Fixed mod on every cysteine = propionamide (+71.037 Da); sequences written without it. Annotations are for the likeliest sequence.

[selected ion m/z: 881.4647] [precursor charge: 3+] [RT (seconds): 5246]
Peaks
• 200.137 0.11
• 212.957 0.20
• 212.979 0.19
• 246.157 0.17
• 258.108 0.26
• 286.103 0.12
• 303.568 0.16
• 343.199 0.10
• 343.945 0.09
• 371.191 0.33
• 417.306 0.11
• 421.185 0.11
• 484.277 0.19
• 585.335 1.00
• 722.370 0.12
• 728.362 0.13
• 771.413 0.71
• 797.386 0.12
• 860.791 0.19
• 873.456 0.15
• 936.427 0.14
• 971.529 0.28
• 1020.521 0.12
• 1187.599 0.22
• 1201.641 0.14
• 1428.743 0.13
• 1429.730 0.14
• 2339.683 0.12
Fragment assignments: y2 246.157 | b3 258.108 | a4 343.199 | b4 371.191 | b5 484.277 | y5 585.335 | b7-NH3 728.362 | y6 771.413 | y8 971.529 | y10 1187.599 | y13 1428.743
Candidates, best first:
  GAEIIFNPSATIGALSESLWPIEAR	highly likely, 90%
Precursor error: -1.1 ppm; Bond coverage: 9 of 24; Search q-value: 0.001; Measured neutral mass: 2641.372 Da; Termini: one end was not made by the enzyme

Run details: The sample originates from Bos taurus. Sample conditions: strain: German Holstein; material: kidney cortex and medulla; medium: total mixed ration, 15% crude protein. The peptides come from proteins digested with trypsin. Recorded on Q Exactive HF.